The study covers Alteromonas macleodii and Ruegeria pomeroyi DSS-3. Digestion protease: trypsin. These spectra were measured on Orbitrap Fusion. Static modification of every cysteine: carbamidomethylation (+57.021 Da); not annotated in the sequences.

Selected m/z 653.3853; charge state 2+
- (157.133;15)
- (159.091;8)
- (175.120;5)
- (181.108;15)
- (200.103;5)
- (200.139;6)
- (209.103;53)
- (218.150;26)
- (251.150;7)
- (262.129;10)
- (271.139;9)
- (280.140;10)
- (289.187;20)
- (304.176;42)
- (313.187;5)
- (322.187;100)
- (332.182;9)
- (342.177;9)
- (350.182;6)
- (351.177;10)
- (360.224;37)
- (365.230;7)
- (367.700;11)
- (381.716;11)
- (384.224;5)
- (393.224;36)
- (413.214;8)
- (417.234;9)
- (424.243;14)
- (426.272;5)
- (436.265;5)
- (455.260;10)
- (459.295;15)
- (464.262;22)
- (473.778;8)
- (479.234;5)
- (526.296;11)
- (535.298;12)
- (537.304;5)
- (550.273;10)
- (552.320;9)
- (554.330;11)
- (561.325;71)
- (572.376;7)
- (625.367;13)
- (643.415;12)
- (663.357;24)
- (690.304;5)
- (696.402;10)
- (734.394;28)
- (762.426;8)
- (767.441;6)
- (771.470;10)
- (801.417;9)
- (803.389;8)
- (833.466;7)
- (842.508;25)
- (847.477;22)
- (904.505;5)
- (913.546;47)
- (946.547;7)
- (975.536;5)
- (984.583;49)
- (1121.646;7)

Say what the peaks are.
157.133: a2, 181.108: internal-HA-CO, 200.103: internal-AQ, 200.139: y2-H2O, 209.103: internal-HA, 218.150: y2, 251.150: internal-IH, 271.139: internal-AAQ, 280.140: internal-HAA, 289.187: y3, 304.176: b3-H2O, 313.187: internal-QAL, 322.187: b3, 332.182: b7++, 342.177: internal-AAAQ, 351.177: internal-HAAA, 360.224: y4, 365.230: a4, 367.700: b8++, 384.224: internal-AQAL, 393.224: b4, 424.243: b9++, 436.265: a5, 459.295: y5, 464.262: b5, 473.778: b10++, 535.298: b6, 561.325: y12++, 572.376: y6, 643.415: y7, 663.357: b7, 734.394: b8, 771.470: y8, 842.508: y9, 847.477: b9, 913.546: y10, 946.547: b10, 984.583: y11, 1121.646: y12

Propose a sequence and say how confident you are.
AIHAAAQALVAAAK (very high, 99%)

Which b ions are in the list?
b3, b4, b5, b6, b7, b8, b9 and b10.

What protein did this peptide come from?
Helix-hairpin-helix DNA-binding motif class 1 domain-containing protein (SPO2326, Q5LR06, Ruegeria pomeroyi), residues 50 to 63.

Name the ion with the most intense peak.
Identity of m/z 322.187: b3 - the first 3 residues (AIH), charge 1+.

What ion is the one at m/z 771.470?
The peak at m/z 771.470 is assigned to y8, which represents the last 8 residues (QALVAAAK), charge 1+.